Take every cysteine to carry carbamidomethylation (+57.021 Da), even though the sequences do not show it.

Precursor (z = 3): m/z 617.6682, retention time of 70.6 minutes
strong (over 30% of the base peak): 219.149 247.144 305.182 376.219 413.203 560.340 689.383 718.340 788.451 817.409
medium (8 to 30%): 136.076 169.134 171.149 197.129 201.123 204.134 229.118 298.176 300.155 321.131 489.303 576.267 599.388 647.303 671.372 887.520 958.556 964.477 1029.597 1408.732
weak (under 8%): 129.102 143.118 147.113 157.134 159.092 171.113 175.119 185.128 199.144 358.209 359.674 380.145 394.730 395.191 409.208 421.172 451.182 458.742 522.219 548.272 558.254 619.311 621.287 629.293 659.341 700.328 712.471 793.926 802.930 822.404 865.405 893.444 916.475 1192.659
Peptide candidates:
#1 FVPVTDYAAVVEALATGK (0.99)
PTMs: none
Elemental formula: C86H135N19O26
Calculated mass: 1849.9826 Da
Precursor mass error: +0.1 ppm
Measured neutral mass: 1849.983 Da
Identified fragments:
ion	m/z
y1-H2O	129.102
Imm-Y	136.076
internal AV-CO	143.118
y1	147.113
internal AL-CO	157.134
internal VP-CO	169.134
internal AV	171.113
internal VV-CO	171.149
internal AL	185.128
internal VP	197.129
internal VV	199.144
internal VT	201.123
y2	204.134
a2	219.149
internal VE	229.118
b2	247.144
internal PVT	298.176
internal VEA	300.155
y3	305.182
y4-H2O	358.209
y4	376.219
internal TDY	380.145
y8²⁺	394.730
internal PVTD	413.203
internal DYAA	421.172
internal TDYA	451.182
y5	489.303
y6	560.340
internal PVTDY	576.267
internal PVTDYA	647.303
b6	659.341
y7-H2O	671.372
y7	689.383
y8	788.451
y16-H2O²⁺	793.926
y16²⁺	802.930
b7	822.404
y9	887.520
b8	893.444
y10	958.556
b9	964.477
y11	1029.597
y12	1192.659
y14	1408.732

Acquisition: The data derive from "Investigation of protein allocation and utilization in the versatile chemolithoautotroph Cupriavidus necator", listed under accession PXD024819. The sample under study is from Cupriavidus necator H16. Bead-beating lysis in urea/TEAB, DTT reduction, chloroacetamide alkylation, Lys-C and trypsin digestion, SPE cleanup; nanoLC C18 (50 cm) 90 min gradient on Q Exactive HF, data-dependent top-8 acquisition, label-free. Experimental condition: strain: H16 (DSM 428); genome: GCA_000009285.2; material: whole cells; setting: chemostat steady state; medium: minimal medium, ammonium limitation (fructose carbon source); dilution rate: 0.20 per hour. Peptides were produced with trypsin as the protease. Measured on Q Exactive HF (HCD).